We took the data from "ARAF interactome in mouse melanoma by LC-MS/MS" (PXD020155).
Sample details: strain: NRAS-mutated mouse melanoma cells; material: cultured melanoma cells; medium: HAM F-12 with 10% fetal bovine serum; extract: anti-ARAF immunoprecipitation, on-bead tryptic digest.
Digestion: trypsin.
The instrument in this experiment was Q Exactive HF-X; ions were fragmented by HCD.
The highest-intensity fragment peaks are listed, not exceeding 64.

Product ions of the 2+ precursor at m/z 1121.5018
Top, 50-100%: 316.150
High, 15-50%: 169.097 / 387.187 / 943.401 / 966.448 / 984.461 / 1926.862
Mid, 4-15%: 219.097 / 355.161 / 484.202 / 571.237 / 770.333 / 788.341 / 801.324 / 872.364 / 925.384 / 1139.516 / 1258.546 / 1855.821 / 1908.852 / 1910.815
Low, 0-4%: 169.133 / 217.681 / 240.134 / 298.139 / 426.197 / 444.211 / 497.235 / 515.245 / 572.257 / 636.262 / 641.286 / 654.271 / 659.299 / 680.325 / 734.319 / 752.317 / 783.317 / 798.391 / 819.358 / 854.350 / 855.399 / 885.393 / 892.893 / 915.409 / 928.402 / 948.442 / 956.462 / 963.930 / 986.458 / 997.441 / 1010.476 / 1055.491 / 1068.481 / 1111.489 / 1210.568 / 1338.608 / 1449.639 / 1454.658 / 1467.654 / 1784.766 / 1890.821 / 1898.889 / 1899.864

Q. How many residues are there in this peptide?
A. Length: 22 residues.

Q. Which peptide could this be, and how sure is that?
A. EGKEAGSEPVPEQESTEAAPAE, 99%

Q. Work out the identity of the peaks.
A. 219.097: y2; 316.150: y3; 387.187: y4; 1258.546: y12; 1454.658: y14; 444.211: b4; 515.245: b5; 659.299: b7; 788.341: b8; 885.393: b9; 984.461: b10; 1210.568: b12; 1338.608: b13; 1467.654: b14; 1784.766: b17; 892.893: b17++; 1855.821: b18; 928.402: b18++; 1926.862: b19; 963.930: b19++; 1910.815: y19-NH3; 298.139: b3-NH3; 426.197: b4-H2O; 497.235: b5-H2O; 641.286: b7-H2O; 770.333: b8-H2O; 966.448: b10-H2O; 1449.639: b14-H2O; 819.358: b16-H2O++; 1908.852: b19-H2O; 956.462: a10; 169.097: internal-AP; 240.134: internal-AAP; 355.161: internal-PEQ; 484.202: internal-PEQE; 571.237: internal-PEQES; 680.325: internal-PVPEQE

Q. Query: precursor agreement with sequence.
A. Calculated m/z: 1121.5033; error: -1.4 ppm.